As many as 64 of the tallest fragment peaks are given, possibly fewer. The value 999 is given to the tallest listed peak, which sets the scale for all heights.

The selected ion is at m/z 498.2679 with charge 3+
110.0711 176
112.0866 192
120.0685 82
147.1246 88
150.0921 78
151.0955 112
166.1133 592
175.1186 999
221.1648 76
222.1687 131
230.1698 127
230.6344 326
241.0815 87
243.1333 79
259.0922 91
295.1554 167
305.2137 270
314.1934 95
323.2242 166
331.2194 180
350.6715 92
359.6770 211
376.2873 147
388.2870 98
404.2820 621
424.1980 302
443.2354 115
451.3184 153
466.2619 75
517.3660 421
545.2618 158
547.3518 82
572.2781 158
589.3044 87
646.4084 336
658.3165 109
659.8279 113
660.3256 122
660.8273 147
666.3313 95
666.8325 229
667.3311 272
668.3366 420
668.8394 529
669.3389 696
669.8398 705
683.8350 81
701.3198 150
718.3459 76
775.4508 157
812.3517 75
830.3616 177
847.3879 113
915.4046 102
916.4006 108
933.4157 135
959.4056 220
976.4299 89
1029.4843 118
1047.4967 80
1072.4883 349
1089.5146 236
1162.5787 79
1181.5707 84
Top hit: [+304.2071]-VLEEEEQ[+0.9840]RR
Chance of being right: 0.99
Not ruled out: none found
Mods: a TMTpro tag on the N-terminus and deamidation on Q7 | Calculated monoisotopic mass: 1491.7854 Da | Error: -2.3 ppm | Bonds covered: 8 of 8 | Residues whose order the peaks leave open: none
Marked peaks: y1 at 175.1186, b1 at 404.2820, y2^2+ at 166.1133, b2 at 517.3660, y8-NH3 at 1072.4883, b3 at 646.4084, y3^2+ at 230.6344, y6^2+ at 424.1980, cleaved tag at 305.2137, y8 at 1089.5146, y7-NH3 at 959.4056, y5^2+ at 359.6770, Imm-R-NH3 at 112.0866, y2 at 331.2194, y6-NH3 at 830.3616, y4^2+ at 295.1554, y4-NH3 at 572.2781, y8^2+ at 545.2618, b4 at 775.4508, y5-NH3 at 701.3198, a1 at 376.2873, y3-NH3 at 443.2354, y6 at 847.3879, y2-NH3 at 314.1934, y5-H2O^2+ at 350.6715, internal-EE at 259.0922, y7 at 976.4299, y4 at 589.3044, internal-EE-H2O at 241.0815, internal-LE at 243.1333, b7 at 1162.5787, y5 at 718.3459

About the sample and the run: Organism of origin: Homo sapiens. The sample was digested using trypsin. The instrument in this experiment was Orbitrap Exploris 480; ions were fragmented by HCD.